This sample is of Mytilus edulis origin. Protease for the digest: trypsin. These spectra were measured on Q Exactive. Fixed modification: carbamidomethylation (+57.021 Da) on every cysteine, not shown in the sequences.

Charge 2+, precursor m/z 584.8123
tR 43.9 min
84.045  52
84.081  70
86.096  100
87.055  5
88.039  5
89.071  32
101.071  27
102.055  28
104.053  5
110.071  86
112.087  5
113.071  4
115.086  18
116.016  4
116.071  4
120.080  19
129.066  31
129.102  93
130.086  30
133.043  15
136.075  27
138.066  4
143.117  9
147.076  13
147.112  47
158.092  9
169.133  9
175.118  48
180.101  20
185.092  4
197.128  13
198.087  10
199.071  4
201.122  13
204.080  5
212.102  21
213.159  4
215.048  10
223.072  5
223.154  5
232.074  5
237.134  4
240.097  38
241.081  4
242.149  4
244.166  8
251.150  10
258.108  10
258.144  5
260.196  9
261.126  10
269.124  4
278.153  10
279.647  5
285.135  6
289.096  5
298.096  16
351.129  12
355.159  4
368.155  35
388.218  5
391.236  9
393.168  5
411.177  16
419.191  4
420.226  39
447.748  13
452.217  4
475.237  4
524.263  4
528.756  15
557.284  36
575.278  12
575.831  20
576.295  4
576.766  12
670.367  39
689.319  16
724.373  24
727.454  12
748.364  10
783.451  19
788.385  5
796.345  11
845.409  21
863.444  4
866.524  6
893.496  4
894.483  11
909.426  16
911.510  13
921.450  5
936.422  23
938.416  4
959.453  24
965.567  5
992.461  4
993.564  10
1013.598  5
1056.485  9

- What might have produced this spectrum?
  EQQILHCLK
Match confidence: very strong

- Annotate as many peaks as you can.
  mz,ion
84.05,imm. E-H2O
84.08,imm. K-NH3
86.10,imm. L/I
101.07,imm. Q
102.06,a1
110.07,imm. H
129.10,y1-H2O
130.09,y1-NH3
133.04,imm. C(cam)
147.11,y1
240.10,b2-H2O
241.08,b2-NH3
258.11,b2
260.20,y2
368.16,b3-H2O
411.18,int(LHC)
420.23,y3
447.75,y7-NH3++
524.26,int(ILHC)
557.28,y4
576.30,parent-NH3++
670.37,y5
783.45,y6
894.48,y7-NH3
909.43,b7
911.51,y7